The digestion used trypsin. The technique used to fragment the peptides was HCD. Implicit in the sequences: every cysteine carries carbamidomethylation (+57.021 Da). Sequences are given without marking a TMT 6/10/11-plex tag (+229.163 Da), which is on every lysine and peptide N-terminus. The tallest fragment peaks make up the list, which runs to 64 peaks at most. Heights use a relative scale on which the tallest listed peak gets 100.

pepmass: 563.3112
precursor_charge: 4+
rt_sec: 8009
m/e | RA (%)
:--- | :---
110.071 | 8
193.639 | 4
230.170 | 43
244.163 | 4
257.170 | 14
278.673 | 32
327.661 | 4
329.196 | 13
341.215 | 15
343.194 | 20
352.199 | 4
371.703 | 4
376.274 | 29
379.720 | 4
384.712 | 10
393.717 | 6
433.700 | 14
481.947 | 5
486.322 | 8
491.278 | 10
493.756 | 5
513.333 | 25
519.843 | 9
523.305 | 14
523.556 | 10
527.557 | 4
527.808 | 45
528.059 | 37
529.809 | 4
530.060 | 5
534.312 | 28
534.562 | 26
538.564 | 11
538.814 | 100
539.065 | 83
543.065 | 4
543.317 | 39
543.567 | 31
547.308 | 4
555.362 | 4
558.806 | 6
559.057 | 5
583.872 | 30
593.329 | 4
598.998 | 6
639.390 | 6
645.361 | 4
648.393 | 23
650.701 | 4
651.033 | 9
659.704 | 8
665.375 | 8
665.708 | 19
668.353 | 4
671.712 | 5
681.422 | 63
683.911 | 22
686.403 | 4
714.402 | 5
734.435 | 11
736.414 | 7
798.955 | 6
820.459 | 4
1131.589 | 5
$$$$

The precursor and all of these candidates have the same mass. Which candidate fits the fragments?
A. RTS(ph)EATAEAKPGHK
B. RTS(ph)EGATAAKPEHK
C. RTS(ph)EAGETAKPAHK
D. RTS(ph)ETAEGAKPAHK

Choice D (RTS(ph)ETAEGAKPAHK).

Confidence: fairly confident
Lower-ranked matches: RT(ph)SETAEGAKPAHK (doubtful)
Annotation for the leading candidate: y1 (376.27), y2 (513.33), y2^2+ (257.17), y4 (681.42), y4^2+ (341.22), y5^2+ (519.84), y6^2+ (555.36), y7^2+ (583.87), y8^2+ (648.39), y9^2+ (683.91), y10^2+ (734.44), y11^2+ (798.96), b1^2+ (193.64), b2^2+ (244.16), b3^2+ (327.66), y8-18^2+ (639.39), b3-98^2+ (278.67), b4-98^2+ (343.19), b5-98^2+ (393.72), b5-18^2+ (433.70), b7-98^2+ (493.76), b10-98^2+ (736.41), b12-98^2+ (820.46), prec-98^4+ (538.81), prec-18^4+ (558.81), prec-17^4+ (559.06), GAK internal (486.32), imm(H) (110.07), cleaved tag (230.17), prec-98^4+ iso1 (539.07)